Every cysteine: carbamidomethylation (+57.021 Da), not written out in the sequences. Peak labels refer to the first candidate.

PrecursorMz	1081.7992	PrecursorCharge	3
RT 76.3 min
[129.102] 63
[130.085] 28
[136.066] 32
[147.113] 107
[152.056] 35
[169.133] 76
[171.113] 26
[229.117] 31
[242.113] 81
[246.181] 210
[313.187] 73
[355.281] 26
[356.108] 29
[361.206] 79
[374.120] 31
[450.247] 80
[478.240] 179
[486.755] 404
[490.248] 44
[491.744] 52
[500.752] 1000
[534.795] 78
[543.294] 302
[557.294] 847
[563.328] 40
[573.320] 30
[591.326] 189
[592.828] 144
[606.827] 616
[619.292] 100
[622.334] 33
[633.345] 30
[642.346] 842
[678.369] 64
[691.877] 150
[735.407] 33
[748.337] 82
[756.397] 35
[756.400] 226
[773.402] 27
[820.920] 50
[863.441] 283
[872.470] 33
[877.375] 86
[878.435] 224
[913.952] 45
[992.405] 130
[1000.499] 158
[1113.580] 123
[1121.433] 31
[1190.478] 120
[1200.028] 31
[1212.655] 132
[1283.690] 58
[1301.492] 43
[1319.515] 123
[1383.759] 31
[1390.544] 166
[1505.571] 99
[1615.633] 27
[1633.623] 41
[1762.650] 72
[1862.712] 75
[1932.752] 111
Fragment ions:
147.113	y1
246.181	y2
361.206	y3
490.248	y4
619.292	y5
748.337	y6
877.375	y7
992.405	y8
1121.433	y9
242.113	b3
478.240	b5
591.326	b6
863.441	b9
1000.499	b10
500.752	b10^2
1113.580	b11
557.294	b11^2
1212.655	b12
606.827	b12^2
1283.690	b13
642.346	b13^2
691.877	b14^2
756.400	b15^2
820.920	b16^2
878.435	b17^2
913.952	b18^2
129.102	y1-18
130.085	y1-17
1190.478	y10-98
1319.515	y11-98
1390.544	y12-98
1505.571	y13-98
1862.712	y16-98
573.320	b6-18
491.744	b10-18^2
633.345	b13-18^2
450.247	a5
563.328	a6
171.113	int(VA)
229.117	int(VE)
356.108	int(EED-18)
374.120	int(EED)
Putative peptide: SGPVHISGQHLVAVEEDAES[Phospho]EDEEEEDVK
Assignment confidence: high
Mods: phosphorylation on S20
Monoisotopic mass: 3242.3776 Da
Precursor error: -0.6 ppm
Share of listed intensity explained: 80%
Bonds covered: 22 of 28
Protein match: Nucleophosmin (NPM1, P06748)
Protein positions: 106-134
Species: Homo sapiens
Neutral mass: 3242.376 Da
Order not shown by the fragments: S1-P3, V4-H5, S7-Q9, E19-S20

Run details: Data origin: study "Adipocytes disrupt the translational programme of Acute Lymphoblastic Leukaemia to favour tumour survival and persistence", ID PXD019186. Sample: Homo sapiens. The sample: strain: Nalm-6; material: leukaemia cells isolated from co-culture; health: acute lymphoblastic leukaemia; medium: RPMI 1640 with 10% FBS; extract: phosphopeptides (TiO2 enrichment). The sample was digested using trypsin. Tandem mass spectra were obtained on Q Exactive.